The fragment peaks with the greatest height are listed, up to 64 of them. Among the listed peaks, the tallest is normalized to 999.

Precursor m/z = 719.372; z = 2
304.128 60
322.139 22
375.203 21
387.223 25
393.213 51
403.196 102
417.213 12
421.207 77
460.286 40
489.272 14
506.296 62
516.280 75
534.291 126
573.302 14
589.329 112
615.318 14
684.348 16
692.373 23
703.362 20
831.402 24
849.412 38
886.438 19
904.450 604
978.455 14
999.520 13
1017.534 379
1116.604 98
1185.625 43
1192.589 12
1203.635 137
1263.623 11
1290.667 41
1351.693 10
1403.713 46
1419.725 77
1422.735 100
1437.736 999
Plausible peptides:
#1 FSSVLWEEK[hydroxyisobutyryl]AR (prob. 90%)
PTMs: hydroxyisobutyrylation on K9 | Formula: C66H100N16O20 | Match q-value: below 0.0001 | Protein match: Dehydrogenase/reductase SDR family member 4 (Dhrs4, Q99LB2) | Residues: 220-230 | Organism: Mus musculus
Peak labels:
304.128	b3-H2O
322.139	b3
387.223	int. SSVL
393.213	a4
403.196	b4-H2O
421.207	b4
460.286	y3
506.296	a5
516.280	b5-H2O
534.291	b5
589.329	y4
831.402	b7-H2O
849.412	b7
886.438	y6-H2O
904.450	y6
978.455	b8
999.520	y7-H2O
1017.534	y7
1116.604	y8
1185.625	y9-H2O
1192.589	b9
1203.635	y9
1263.623	b10
1290.667	y10
1437.736	prec

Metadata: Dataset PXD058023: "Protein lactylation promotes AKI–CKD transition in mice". The sample derives from Mus musculus. Conditions of this sample: material: kidney. Proteins were cut into peptides with trypsin. Measured on timsTOF Pro. Fragment m/z values are singly charged equivalents where a charge could be assigned, and as recorded otherwise.